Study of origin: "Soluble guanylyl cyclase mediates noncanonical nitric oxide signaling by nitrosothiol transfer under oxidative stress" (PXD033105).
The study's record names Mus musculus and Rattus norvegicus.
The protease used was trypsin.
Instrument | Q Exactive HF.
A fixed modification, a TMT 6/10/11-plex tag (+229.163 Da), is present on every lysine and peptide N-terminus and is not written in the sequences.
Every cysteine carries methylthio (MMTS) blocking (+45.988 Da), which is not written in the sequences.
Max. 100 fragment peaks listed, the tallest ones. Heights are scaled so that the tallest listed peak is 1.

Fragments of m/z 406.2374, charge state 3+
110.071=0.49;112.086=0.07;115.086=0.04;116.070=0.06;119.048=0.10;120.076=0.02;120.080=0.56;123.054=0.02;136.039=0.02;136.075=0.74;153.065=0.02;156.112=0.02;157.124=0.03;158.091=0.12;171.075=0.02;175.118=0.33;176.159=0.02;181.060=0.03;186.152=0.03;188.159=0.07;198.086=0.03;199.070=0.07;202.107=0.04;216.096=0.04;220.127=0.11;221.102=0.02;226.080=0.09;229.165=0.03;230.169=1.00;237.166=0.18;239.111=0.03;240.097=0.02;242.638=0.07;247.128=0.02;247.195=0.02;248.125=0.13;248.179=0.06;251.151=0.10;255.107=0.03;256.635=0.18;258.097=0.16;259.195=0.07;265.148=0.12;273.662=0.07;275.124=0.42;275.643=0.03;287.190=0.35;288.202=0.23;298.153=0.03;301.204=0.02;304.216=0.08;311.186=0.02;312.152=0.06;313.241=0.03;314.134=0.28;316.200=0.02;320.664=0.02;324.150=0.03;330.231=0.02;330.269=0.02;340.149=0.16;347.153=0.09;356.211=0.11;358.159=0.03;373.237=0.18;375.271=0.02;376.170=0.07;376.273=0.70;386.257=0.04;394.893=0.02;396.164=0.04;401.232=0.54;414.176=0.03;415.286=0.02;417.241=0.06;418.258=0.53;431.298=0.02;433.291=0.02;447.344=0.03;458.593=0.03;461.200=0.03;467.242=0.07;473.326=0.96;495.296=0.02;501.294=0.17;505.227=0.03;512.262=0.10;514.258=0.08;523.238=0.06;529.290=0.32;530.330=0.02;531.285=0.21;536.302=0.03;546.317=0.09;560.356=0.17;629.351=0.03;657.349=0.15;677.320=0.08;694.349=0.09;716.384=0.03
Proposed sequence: GNQQSPK (very strong)
Mods: only the fixed ones; Calculated monoisotopic mass: 1215.6977 Da; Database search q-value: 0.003; Residues the ladder does not order: none
Explained peaks:
tag ion 230.169
y2^2+ 237.166
a1 259.195
b1 287.190
a2 373.237
y1 376.273
b2 401.232
y2 473.326
a3 501.294
b3-17 512.262
b3 529.290
y3 560.356
a4 629.351
b4 657.349